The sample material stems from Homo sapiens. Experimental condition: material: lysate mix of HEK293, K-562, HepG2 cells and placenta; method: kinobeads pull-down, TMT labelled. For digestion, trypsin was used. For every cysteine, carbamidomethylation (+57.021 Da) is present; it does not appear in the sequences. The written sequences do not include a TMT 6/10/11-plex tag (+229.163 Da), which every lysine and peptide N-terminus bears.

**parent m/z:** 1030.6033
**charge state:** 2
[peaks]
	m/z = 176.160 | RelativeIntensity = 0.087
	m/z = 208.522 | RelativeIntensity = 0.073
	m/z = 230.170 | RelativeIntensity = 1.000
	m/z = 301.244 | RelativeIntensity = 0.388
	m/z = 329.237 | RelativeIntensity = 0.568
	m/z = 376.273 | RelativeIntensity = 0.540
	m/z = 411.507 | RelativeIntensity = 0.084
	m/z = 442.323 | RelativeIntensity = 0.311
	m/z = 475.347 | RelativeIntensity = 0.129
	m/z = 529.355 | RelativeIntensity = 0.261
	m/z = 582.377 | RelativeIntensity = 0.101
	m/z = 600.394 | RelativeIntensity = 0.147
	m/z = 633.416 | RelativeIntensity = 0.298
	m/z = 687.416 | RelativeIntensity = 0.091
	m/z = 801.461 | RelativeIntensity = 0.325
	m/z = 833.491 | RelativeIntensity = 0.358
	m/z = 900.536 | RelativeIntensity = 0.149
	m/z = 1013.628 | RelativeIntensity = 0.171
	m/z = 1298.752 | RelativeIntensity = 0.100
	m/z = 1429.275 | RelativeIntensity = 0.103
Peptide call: VLSASNVLVDAEGTVK, 99%
Modifications: only the fixed ones
Calculated mass: 2059.1931 Da
Precursor error: -0.5 ppm
Share of listed intensity explained: 93%
Backbone bonds with an ion: 13 of 15
Organism: Homo sapiens
Neutral mass: 2059.192 Da
Assigned peaks:
| m/z | ion |
|---|---|
| 230.170 | cleaved tag |
| 301.244 | a1 |
| 329.237 | b1 |
| 376.273 | y1 |
| 442.323 | b2 |
| 475.347 | y2 |
| 529.355 | b3 |
| 582.377 | b4-H2O |
| 600.394 | b4 |
| 633.416 | y4 |
| 687.416 | b5 |
| 801.461 | b6 |
| 833.491 | y6 |
| 900.536 | b7 |
| 1013.628 | b8 |
| 1298.752 | b11 |